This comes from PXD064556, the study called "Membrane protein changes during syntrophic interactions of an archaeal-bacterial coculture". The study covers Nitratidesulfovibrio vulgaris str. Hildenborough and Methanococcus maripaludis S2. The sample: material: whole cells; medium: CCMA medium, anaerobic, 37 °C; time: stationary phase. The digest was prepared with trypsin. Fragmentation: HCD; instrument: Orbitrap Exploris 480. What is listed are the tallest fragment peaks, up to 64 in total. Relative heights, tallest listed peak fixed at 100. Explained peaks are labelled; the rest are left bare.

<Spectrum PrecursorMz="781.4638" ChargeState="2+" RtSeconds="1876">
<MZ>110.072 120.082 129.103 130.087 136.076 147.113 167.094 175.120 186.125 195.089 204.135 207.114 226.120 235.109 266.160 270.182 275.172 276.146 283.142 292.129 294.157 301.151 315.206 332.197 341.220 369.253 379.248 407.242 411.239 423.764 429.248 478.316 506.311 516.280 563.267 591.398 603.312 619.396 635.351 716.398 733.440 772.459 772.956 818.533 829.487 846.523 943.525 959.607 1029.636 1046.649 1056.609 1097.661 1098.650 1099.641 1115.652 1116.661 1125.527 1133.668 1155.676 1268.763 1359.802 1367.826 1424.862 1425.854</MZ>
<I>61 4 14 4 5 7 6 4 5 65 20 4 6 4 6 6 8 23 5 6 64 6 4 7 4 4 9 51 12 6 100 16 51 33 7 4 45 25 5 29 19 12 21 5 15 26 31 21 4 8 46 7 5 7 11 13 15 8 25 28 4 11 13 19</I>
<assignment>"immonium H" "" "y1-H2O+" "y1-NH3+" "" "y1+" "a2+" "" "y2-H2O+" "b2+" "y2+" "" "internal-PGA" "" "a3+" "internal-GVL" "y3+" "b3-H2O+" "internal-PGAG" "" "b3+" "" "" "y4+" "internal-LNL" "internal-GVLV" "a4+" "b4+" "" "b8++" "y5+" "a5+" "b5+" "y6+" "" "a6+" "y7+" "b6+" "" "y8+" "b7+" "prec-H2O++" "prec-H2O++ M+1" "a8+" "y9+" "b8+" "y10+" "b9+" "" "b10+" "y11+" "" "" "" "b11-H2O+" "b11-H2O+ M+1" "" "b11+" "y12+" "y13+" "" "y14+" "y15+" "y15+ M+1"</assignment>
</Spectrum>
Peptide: HGVLVLNLISSPGAGK
Probability: 99%
Mods: none
Chemical formula: C70H120N20O20
Explained intensity: 91%
Bond coverage: 15 of 15
Species: Nitratidesulfovibrio vulgaris